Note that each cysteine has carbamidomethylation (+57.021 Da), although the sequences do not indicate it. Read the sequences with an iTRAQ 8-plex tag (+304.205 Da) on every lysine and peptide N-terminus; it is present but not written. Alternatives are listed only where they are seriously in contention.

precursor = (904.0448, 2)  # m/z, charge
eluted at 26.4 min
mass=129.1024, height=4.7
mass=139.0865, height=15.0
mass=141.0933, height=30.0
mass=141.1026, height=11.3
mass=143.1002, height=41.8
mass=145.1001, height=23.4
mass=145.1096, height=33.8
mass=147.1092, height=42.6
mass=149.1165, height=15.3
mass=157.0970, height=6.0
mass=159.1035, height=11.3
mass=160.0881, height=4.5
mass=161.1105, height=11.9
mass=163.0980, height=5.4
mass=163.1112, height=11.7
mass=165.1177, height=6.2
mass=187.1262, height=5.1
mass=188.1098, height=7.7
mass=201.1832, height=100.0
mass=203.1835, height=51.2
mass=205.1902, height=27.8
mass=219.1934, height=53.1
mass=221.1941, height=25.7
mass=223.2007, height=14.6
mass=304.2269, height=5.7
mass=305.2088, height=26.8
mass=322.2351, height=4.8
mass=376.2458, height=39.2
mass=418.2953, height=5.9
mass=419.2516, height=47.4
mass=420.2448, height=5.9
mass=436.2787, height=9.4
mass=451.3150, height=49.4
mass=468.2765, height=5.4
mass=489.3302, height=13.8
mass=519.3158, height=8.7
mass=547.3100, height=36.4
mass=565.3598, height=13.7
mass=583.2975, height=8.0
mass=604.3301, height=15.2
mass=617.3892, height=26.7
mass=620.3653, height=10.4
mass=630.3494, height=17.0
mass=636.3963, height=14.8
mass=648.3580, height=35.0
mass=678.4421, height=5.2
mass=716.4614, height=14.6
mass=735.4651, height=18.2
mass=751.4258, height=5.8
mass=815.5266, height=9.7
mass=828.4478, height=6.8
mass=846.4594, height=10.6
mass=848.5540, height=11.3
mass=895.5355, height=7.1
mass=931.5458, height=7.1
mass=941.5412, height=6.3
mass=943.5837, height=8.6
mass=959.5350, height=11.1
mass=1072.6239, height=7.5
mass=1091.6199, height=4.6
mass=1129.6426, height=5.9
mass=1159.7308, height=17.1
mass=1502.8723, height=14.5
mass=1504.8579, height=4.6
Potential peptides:
1. NQTPTILGLNK (0.99)
Chemical formula: C66[13C]14H139N21[15N]2O23; Theoretical neutral mass: 1806.0825 Da; Intensity explained: 32%; Bonds covered: 9 of 10; From protein: GTPase Era (era, B0JVJ7); Species: Microcystis aeruginosa; Observed mass: 1806.075 Da; Order not fixed by the main ion series: P4-T5
Marked peaks:
mass=129.1024, height=4.7 "?"
mass=139.0865, height=15.0 "?"
mass=141.0933, height=30.0 "?"
mass=141.1026, height=11.3 "?"
mass=143.1002, height=41.8 "?"
mass=145.1001, height=23.4 "?"
mass=145.1096, height=33.8 "?"
mass=147.1092, height=42.6 "?"
mass=149.1165, height=15.3 "?"
mass=157.0970, height=6.0 "?"
mass=159.1035, height=11.3 "?"
mass=160.0881, height=4.5 "?"
mass=161.1105, height=11.9 "?"
mass=163.0980, height=5.4 "?"
mass=163.1112, height=11.7 "?"
mass=165.1177, height=6.2 "?"
mass=187.1262, height=5.1 "?"
mass=188.1098, height=7.7 "?"
mass=201.1832, height=100.0 "?"
mass=203.1835, height=51.2 "?"
mass=205.1902, height=27.8 "?"
mass=219.1934, height=53.1 "?"
mass=221.1941, height=25.7 "?"
mass=223.2007, height=14.6 "?"
mass=304.2269, height=5.7 "?"
mass=305.2088, height=26.8 "cleaved tag"
mass=322.2351, height=4.8 "?"
mass=376.2458, height=39.2 "?"
mass=418.2953, height=5.9 "?"
mass=419.2516, height=47.4 "b1"
mass=420.2448, height=5.9 "?"
mass=436.2787, height=9.4 "?"
mass=451.3150, height=49.4 "y1"
mass=468.2765, height=5.4 "?"
mass=489.3302, height=13.8 "?"
mass=519.3158, height=8.7 "a2"
mass=547.3100, height=36.4 "b2"
mass=565.3598, height=13.7 "y2"
mass=583.2975, height=8.0 "?"
mass=604.3301, height=15.2 "?"
mass=617.3892, height=26.7 "?"
mass=620.3653, height=10.4 "a3"
mass=630.3494, height=17.0 "b3-H2O"
mass=636.3963, height=14.8 "?"
mass=648.3580, height=35.0 "b3"
mass=678.4421, height=5.2 "y3"
mass=716.4614, height=14.6 "?"
mass=735.4651, height=18.2 "y4"
mass=751.4258, height=5.8 "?"
mass=815.5266, height=9.7 "?"
mass=828.4478, height=6.8 "b5-H2O"
mass=846.4594, height=10.6 "b5"
mass=848.5540, height=11.3 "y5"
mass=895.5355, height=7.1 "p-NH3(2+)"
mass=931.5458, height=7.1 "a6"
mass=941.5412, height=6.3 "b6-H2O"
mass=943.5837, height=8.6 "?"
mass=959.5350, height=11.1 "b6"
mass=1072.6239, height=7.5 "b7"
mass=1091.6199, height=4.6 "?"
mass=1129.6426, height=5.9 "b8"
mass=1159.7308, height=17.1 "y8"
mass=1502.8723, height=14.5 "?"
mass=1504.8579, height=4.6 "?"

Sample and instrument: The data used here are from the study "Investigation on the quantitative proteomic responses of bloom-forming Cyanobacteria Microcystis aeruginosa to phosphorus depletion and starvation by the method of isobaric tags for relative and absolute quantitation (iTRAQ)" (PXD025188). Biological source: Microcystis aeruginosa. Sample details: strain: FACHB-905; material: cells; medium: BG-11 with varied phosphorus; time: 7 days; mixed conditions: phosphorus 5.4 mg/L (2 replicates), 0.054 mg/L (3 replicates), 0 mg/L (3 replicates); fraction: SCX fraction 6. The proteins were cleaved with trypsin. MS/MS on Q Exactive HF, fragmentation by HCD.